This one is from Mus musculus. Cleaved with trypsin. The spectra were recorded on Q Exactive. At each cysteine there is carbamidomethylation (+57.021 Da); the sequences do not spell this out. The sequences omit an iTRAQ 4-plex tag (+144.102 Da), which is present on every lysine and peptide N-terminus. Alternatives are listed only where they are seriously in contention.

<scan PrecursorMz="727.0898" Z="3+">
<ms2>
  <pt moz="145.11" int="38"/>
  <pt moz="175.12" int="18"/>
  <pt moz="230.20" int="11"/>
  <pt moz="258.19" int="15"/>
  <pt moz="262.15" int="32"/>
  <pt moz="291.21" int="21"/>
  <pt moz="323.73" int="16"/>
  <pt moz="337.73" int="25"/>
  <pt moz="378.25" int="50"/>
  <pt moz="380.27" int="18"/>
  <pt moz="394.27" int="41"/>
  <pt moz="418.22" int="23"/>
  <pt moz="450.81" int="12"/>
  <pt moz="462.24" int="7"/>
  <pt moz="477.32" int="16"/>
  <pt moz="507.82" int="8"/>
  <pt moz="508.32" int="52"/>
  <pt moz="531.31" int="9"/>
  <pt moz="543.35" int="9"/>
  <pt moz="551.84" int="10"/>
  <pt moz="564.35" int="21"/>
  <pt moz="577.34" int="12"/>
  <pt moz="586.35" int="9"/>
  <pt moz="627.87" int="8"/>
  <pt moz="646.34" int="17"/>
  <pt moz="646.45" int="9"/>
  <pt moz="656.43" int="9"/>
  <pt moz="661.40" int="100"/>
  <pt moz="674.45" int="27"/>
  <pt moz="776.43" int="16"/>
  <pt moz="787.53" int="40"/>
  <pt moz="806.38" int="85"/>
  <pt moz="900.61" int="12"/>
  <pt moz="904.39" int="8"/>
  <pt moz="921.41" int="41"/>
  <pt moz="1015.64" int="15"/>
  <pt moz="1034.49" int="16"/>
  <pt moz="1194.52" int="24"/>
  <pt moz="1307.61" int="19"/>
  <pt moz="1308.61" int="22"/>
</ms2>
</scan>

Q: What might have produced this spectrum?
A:
* KGSLLIDSSTIDPSVSK: 0.99

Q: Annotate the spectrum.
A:
ion	m/z
cleaved tag	145.11
y1	291.21
b4^2	337.73
y2	378.25
b5^2	394.27
b6^2	450.81
y3	477.32
b7^2	508.32
b3-H2O	543.35
b8^2	551.84
y4	564.35
b9-H2O^2	586.35
a4	646.45
b4-H2O	656.43
y5	661.40
b4	674.45
y6	776.43
b5	787.53
b6	900.61
b7	1015.64

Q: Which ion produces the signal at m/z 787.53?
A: The ion observed at m/z 787.53 is b5. It represents the first 5 residues (KGSLL), charge 1+.